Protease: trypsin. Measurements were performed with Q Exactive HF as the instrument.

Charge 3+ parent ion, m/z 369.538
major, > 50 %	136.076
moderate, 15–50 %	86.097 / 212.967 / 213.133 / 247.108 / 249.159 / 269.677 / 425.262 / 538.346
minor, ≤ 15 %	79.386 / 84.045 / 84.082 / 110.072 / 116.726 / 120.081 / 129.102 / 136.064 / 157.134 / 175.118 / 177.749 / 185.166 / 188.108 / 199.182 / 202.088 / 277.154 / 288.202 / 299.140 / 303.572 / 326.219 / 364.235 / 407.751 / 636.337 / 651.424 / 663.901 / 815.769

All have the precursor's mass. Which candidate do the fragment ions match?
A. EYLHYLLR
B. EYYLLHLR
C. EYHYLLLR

Which one? B, EYYLLHLR. Matched b and y fragment ions: 3 for A, 9 for B and 3 for C.

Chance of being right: 0.99
Ion assignments: 84.045 imm(E-H2O); 86.097 imm(L/I); 110.072 imm(H); 136.076 imm(Y); 175.118 y1+; 213.133 y3++; 249.159 int. YL-CO; 269.677 y4++; 277.154 int. YL; 288.202 y2+; 326.219 y5++; 364.235 int. LLH; 407.751 y6++; 425.262 y3+; 538.346 y4+; 651.424 y5+